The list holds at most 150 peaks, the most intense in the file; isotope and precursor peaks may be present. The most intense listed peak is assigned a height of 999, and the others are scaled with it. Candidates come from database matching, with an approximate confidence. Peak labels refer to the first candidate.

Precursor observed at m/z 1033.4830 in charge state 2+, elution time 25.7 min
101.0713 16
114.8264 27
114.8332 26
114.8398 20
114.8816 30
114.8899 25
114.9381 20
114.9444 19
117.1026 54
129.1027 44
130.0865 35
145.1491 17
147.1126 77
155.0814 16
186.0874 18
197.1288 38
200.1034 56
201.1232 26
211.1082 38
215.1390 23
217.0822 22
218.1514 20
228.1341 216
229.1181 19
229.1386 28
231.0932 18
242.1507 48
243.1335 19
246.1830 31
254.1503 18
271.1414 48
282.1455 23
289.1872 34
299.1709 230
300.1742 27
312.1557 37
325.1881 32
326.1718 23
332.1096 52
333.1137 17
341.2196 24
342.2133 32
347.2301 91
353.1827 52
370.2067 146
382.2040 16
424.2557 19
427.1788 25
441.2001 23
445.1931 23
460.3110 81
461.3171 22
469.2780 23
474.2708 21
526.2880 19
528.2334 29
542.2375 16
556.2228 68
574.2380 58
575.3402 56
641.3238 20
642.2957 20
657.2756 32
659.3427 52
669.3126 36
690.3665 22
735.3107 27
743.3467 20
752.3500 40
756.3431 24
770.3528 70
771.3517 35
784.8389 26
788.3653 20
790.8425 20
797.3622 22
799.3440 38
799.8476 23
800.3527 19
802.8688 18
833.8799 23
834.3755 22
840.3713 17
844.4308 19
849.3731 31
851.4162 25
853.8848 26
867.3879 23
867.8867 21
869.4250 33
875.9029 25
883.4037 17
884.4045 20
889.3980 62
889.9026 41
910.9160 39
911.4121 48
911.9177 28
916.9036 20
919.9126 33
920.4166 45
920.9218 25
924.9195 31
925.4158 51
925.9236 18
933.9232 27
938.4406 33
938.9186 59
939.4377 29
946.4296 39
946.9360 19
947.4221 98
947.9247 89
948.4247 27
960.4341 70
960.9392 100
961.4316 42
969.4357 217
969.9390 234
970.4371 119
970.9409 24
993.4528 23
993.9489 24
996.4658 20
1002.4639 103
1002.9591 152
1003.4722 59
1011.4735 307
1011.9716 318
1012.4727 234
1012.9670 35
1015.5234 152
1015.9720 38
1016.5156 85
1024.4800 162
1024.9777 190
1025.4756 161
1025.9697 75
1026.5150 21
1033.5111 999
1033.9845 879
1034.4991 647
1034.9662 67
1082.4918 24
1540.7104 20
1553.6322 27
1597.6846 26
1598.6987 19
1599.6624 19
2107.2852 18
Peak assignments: 147.11 -> y1, 218.15 -> y2, 289.19 -> y3, 474.27 -> y5, 659.34 -> y7, 844.43 -> y9, 1597.68 -> y16, 799.34 -> y16²⁺, 884.40 -> y18²⁺, 919.91 -> y19²⁺, 228.13 -> b2, 299.17 -> b3, 370.21 -> b4, 469.28 -> b5, 526.29 -> b6, 129.10 -> y1-H2O, 130.09 -> y1-NH3, 201.12 -> y2-NH3, 1026.52 -> y11-H2O, 790.84 -> y16-NH3²⁺, 840.37 -> y17-NH3²⁺, 875.90 -> y18-NH3²⁺, 910.92 -> y19-H2O²⁺, 911.41 -> y19-NH3²⁺, 211.11 -> b2-NH3, 282.15 -> b3-NH3, 353.18 -> b4-NH3, 342.21 -> a4, 1024.48 -> p-H2O²⁺, 242.15 -> internal AAV, 254.15 -> internal VGP, 271.14 -> internal QAA, 325.19 -> internal AVGP, 101.07 -> immonium Q, 229.14 -> b2+i, 300.17 -> b3+i, 799.85 -> y16²⁺+i, 800.35 -> y16²⁺+2i, 911.92 -> y19-NH3²⁺+i, 920.42 -> y19²⁺+i, 920.92 -> y19²⁺+2i, 1024.98 -> p-H2O²⁺+i, 1025.48 -> p-H2O²⁺+2i, 1025.97 -> p-H2O²⁺+3i, 1598.70 -> y16+i
Leading candidate: VQAAVGPMTESLGQGQGQAAK and a calcium ion in place of two protons (+37.947 Da), position not fixed by the fragments (fairly high)
Taxon: Salmo salar | Precursor neutral mass: 2064.951 Da

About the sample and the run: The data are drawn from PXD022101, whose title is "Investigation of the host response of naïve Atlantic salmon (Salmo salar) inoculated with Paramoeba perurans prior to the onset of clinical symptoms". The specimen is from Salmo salar. Experimental condition: material: blood serum. The proteins had been digested by trypsin. Peptides were fragmented with HCD and the spectra were recorded on Q Exactive.